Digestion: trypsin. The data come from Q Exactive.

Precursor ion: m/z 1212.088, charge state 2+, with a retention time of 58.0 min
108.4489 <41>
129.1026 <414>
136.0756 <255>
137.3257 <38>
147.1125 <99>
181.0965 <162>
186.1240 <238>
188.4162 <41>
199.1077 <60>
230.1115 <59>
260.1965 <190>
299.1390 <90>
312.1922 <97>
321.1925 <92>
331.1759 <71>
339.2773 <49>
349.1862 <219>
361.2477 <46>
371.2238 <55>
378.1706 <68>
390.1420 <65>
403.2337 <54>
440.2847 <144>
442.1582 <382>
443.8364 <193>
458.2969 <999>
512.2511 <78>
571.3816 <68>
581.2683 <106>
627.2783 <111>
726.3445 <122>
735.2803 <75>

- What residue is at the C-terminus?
  Lysine, K.

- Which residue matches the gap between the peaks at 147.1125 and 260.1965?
  The peaks are 113.0840 apart, matching leucine or isoleucine (L/I) with residue mass 113.0841.

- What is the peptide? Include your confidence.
  GKYYDVVTC[Carbamidomethyl]QTQDMYLPTLK
ID confidence: secure, 99%
Next best: n/a

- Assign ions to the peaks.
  {"129.1026": "y1-H2O+", "136.0756": "immonium Y", "147.1125": "y1+", "181.0965": "int PT-H2O", "186.1240": "b2+", "199.1077": "int PT", "230.1115": "int QT", "260.1965": "y2+", "312.1922": "int LPT", "321.1925": "a3+", "331.1759": "b3-H2O+", "349.1862": "b3+", "361.2477": "y3+", "390.1420": "int TC[Carbamidomethyl]Q", "440.2847": "y4-H2O+", "442.1582": "int YYD", "458.2969": "y4+", "512.2511": "b4+", "571.3816": "y5+", "627.2783": "b5+", "726.3445": "b6+"}

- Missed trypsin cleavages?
  The chain stayed uncut after K2, which makes 1.

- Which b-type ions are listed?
  b2, b3, b4, b5 and b6.

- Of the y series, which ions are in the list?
  y1, y2, y3, y4 and y5.

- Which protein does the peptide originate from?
  BMP family ABC transporter substrate-binding protein (FUT82_05920, A0AAE6IST1, Treponema phagedenis), residues 81 to 100 (not unique: other genes encoding it, 1).